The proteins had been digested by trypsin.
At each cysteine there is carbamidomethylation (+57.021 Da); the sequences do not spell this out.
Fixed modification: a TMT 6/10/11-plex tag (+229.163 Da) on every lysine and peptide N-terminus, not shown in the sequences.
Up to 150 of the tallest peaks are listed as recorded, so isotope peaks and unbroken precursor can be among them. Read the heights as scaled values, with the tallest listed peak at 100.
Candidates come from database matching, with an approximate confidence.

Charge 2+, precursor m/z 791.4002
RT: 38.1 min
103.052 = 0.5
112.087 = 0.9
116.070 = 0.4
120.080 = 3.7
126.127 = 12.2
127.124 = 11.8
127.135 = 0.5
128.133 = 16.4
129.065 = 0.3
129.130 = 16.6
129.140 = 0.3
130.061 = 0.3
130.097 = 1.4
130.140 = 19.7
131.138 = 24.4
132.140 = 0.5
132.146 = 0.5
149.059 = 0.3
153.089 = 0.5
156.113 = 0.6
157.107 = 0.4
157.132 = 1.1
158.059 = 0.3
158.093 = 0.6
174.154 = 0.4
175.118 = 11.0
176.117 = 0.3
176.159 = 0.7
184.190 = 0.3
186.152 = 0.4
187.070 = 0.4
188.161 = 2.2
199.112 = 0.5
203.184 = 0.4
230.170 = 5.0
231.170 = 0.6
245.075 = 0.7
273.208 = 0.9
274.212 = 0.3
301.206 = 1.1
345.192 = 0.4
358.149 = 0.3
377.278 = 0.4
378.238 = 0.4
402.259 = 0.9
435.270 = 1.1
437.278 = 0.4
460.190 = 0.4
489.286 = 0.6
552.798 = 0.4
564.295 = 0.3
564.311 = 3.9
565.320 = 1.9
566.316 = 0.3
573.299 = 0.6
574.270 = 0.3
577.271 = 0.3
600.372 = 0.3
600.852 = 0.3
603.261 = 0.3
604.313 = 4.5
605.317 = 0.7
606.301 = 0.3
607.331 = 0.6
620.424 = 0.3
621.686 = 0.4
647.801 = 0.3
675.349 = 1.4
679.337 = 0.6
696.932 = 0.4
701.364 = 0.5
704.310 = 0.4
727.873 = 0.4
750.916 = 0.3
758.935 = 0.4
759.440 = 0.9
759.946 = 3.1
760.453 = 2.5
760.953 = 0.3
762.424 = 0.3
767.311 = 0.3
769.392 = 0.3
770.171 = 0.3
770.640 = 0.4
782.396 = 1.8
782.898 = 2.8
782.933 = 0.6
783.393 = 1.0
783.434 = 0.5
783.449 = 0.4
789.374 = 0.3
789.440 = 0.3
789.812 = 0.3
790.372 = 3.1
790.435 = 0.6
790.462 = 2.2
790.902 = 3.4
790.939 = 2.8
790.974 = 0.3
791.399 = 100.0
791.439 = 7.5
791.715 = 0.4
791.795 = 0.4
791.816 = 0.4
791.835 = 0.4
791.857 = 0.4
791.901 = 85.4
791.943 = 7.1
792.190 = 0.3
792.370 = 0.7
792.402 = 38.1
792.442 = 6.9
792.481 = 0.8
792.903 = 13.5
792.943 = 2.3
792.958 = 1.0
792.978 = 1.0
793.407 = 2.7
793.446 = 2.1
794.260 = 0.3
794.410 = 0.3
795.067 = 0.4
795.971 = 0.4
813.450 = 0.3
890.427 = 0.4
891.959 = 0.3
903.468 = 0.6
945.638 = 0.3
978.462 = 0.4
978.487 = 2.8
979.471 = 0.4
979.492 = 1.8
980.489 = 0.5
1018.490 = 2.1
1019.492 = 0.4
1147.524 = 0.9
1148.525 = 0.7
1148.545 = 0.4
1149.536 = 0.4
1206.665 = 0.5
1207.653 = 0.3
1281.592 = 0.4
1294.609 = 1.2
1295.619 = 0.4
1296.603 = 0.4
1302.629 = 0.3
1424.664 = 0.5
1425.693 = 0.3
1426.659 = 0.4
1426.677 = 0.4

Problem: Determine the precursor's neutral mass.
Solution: 1580.786 Da, from (m/z − 1.00728) × 2.

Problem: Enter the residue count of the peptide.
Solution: It contains 12 residues.

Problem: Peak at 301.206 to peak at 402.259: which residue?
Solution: The residue mass of threonine (T) is 101.048, which matches the gap of 101.053.

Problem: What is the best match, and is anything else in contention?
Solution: {"ATSDADLDEFIR": "99%"}

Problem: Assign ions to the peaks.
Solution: 175.12 = y1 | 435.27 = y3 | 564.31 = y4 | 679.34 = y5 | 978.49 = y8 | 1281.59 = y11 | 301.21 = b1 | 402.26 = b2 | 489.29 = b3 | 604.31 = b4 | 675.35 = b5 | 903.47 = b7 | 1018.49 = b8 | 1147.52 = b9 | 1294.61 = b10 | 157.11 = y1-H2O | 158.09 = y1-NH3 | 890.43 = y7-NH3 | 273.21 = a1 | 782.40 = prec-H2O 2+ | 782.90 = prec-NH3 2+ | 791.40 = prec 2+ | 187.07 = DA internal | 245.08 = DE internal | 112.09 = immonium R-NH3 | 120.08 = immonium F | 230.17 = cleaved tag | 126.13 = tag reporter | 127.12 = tag reporter | 127.14 = tag reporter | 128.13 = tag reporter | 129.13 = tag reporter | 129.14 = tag reporter | 130.14 = tag reporter | 131.14 = tag reporter | 132.14 = tag reporter 13C | 274.21 = a1 13C | 605.32 = b4 13C | 783.39 = prec-NH3 2+ 13C | 979.49 = y8 13C | 980.49 = y8 13C2 | 1019.49 = b8 13C | 1148.53 = b9 13C | 1149.54 = b9 13C2 | 1295.62 = b10 13C

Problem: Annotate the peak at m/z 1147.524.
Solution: m/z: 1147.524 | Ion: b9 | Description: the first 9 residues (ATSDADLDE), charge 1+

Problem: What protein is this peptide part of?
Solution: GMC_OxRdtase_N domain-containing protein (HaLaN_01511, A0A699YUV5, Haematococcus lacustris), residues 266 to 277.